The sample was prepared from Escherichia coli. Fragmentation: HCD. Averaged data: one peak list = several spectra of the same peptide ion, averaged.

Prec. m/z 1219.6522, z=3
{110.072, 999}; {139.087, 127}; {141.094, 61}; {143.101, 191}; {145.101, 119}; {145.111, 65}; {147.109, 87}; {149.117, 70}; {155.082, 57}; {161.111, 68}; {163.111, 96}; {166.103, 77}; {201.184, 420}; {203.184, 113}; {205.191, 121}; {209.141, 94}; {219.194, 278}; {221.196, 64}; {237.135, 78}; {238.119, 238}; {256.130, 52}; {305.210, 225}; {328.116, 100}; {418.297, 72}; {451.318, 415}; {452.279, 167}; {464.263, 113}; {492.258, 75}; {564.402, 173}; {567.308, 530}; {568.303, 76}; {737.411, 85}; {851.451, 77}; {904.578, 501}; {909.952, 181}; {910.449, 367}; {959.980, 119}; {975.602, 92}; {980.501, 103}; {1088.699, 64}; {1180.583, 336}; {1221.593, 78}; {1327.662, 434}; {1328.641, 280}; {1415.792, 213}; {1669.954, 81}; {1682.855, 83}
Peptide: (itraq8)-FDGLNEAEFPGTVHVAGPVPDDIAPGSVLK(itraq8)
Certainty: 90%
Explained intensity: 67%
Cleavages seen: 14 of 29
Protein match: PTS system glucitol/sorbitol-specific EIIA component (srlB, P05706)
Protein positions: 88-117
Peak identities: imm(H) at 110.072, PG internal at 155.082, VH-28 internal at 209.141, VH internal at 237.135, PGT-18 internal at 238.119, PGT internal at 256.130, cleaved tag at 305.210, PDD internal at 328.116, y1 at 451.318, b1 at 452.279, PGTVH internal at 492.258, y2 at 564.402, b2 at 567.308, b2 13C at 568.303, b4 at 737.411, b5 at 851.451, y6 at 904.578, b14^2 at 909.952, b14^2 13C at 910.449, y7 at 975.602, b6 at 980.501, y8 at 1088.699, b8 at 1180.583, b9 at 1327.662, y11 at 1415.792